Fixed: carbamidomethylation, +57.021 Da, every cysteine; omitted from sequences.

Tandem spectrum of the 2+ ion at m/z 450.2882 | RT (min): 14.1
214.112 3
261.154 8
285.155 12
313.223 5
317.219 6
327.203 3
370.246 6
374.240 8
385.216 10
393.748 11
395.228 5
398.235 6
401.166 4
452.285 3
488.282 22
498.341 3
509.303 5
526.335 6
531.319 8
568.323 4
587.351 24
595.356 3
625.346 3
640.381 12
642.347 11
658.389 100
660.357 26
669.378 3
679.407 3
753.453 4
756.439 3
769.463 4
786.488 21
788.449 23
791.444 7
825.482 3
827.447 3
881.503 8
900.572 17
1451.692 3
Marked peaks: y2 261.154; y3 374.240; y4 488.282; y5 587.351; y6 658.389; y7 786.488; y7^2 393.748; b3 313.223; b5 526.335; y7-NH3 769.463; b5-NH3 509.303; a5 498.341; int(AVN) 285.155; int(VNI) 327.203
Call: LKAVNINK (confidence 99%)
Calculated monoisotopic mass: 898.5600 Da
Error: +2.0 ppm
Share of listed intensity explained: 56%
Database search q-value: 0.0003
Precursor neutral mass: 898.562 Da
Order not shown by the fragments: N7-K8

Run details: Sample: Flavobacterium johnsoniae. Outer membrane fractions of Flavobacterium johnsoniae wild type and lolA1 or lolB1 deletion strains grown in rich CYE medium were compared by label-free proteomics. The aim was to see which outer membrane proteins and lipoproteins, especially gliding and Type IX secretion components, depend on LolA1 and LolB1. Cleaved with trypsin. Tandem mass spectra were obtained on timsTOF Pro.